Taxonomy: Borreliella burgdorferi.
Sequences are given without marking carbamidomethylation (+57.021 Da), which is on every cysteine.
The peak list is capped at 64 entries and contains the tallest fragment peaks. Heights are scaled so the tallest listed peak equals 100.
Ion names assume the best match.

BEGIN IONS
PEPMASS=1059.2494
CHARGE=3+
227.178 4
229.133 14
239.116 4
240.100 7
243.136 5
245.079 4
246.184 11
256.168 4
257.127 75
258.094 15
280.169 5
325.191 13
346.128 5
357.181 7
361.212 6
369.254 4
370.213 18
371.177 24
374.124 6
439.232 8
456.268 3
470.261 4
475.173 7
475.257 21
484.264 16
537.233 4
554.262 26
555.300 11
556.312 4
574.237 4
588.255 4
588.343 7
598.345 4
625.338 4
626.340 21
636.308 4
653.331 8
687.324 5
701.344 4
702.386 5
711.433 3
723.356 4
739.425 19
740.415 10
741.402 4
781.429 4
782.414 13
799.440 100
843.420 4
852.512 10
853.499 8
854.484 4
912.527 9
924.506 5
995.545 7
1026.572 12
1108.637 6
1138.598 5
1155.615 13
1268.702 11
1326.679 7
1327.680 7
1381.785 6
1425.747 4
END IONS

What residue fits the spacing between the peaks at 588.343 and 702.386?
The gap equals 114.043 and corresponds to asparagine (N), which has a residue mass of 114.043.

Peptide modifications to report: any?
No, none.

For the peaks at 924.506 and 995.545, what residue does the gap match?
Delta = 71.039; match: alanine (A) (residue mass 71.037).

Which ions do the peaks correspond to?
{"y(2)+ +VK": 246.184, "y(3)+ +D": 361.212, "y(4)+ +N": 475.257, "y(5)+ +I": 588.343, "y(6)+ +N": 702.386, "y(7)+ +P": 799.440, "y(8)+ +I": 912.527, "y(9)+ +N": 1026.572, "y(10)+ +E": 1155.615, "y(11)+ +L": 1268.702, "y(12)+ +I": 1381.785, "b(3)+ +NAA": 257.127, "b(4)+ +L": 370.213, "b(9)+": 924.506, "b(10)+ +A": 995.545, "b(11)+ +L": 1108.637, "y(7)-H2O+": 781.429, "y(7)-NH3+": 782.414, "y(10)-NH3+": 1138.598, "y(11)-NH3++": 626.340, "b(3)-H2O+": 239.116, "b(3)-NH3+": 240.100, "b(7)-NH3+": 723.356, "a(3)+": 229.133, "int(IL)": 227.178, "int(LE)": 243.136, "int(DE)": 245.079, "int(AAL)": 256.168, "int(PC)": 258.094, "int(NIP)": 325.191, "int(TDE)": 346.128, "int(LEN)": 357.181, "int(ILAA)": 369.254, "int(LPC)": 371.177, "int(DEE)": 374.124, "int(NIPN)": 439.232, "int(ILEN)": 470.261, "int(TDEE)": 475.173, "int(LPCI)": 484.264, "int(PNIND)": 554.262, "int(PCILA)": 555.300, "int(PNINDV)": 653.331, "int(PCILA) isotope": 556.312}

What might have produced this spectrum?
NAALPCILAALLTDEEVILENIPNINDVK
Estimated confidence: 99%